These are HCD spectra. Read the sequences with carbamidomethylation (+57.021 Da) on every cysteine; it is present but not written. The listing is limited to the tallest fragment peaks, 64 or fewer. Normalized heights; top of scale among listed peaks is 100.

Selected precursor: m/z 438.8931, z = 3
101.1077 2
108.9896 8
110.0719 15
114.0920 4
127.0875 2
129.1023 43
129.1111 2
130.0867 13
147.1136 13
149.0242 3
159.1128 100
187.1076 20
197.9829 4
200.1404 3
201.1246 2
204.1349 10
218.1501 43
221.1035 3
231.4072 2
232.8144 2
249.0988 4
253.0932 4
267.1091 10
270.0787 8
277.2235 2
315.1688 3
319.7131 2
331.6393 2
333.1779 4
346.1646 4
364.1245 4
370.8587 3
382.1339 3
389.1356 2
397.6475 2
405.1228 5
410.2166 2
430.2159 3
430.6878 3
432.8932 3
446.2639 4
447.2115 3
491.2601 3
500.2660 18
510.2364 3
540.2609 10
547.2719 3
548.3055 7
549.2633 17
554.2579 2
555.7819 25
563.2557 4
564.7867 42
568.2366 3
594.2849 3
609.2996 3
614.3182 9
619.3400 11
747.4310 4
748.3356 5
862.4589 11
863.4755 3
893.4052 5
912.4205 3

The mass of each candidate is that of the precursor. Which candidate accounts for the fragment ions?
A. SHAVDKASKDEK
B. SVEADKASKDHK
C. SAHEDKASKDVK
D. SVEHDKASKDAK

D, i.e. SVEHDKASKDAK. Tally of matched b and y ions: 3 for A, 5 for B, 2 for C and 13 for D.

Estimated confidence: 99%
Marked peaks:
* 147.1136 = y1
* 218.1501 = y2
* 333.1779 = y3
* 548.3055 = y5
* 619.3400 = y6
* 747.4310 = y7
* 862.4589 = y8
* 500.2660 = y9^2
* 564.7867 = y10^2
* 614.3182 = y11^2
* 187.1076 = b2
* 568.2366 = b5
* 549.2633 = b10^2
* 129.1023 = y1-H2O
* 130.0867 = y1-NH3
* 200.1404 = y2-H2O
* 201.1246 = y2-NH3
* 315.1688 = y3-H2O
* 491.2601 = y9-H2O^2
* 555.7819 = y10-H2O^2
* 540.2609 = b10-H2O^2
* 159.1128 = a2
* 432.8932 = p-H2O^3
* 249.0988 = int EH-H2O
* 253.0932 = int HD
* 267.1091 = int EH
* 364.1245 = int EHD-H2O
* 382.1339 = int EHD
* 101.1077 = K immonium
* 110.0719 = H immonium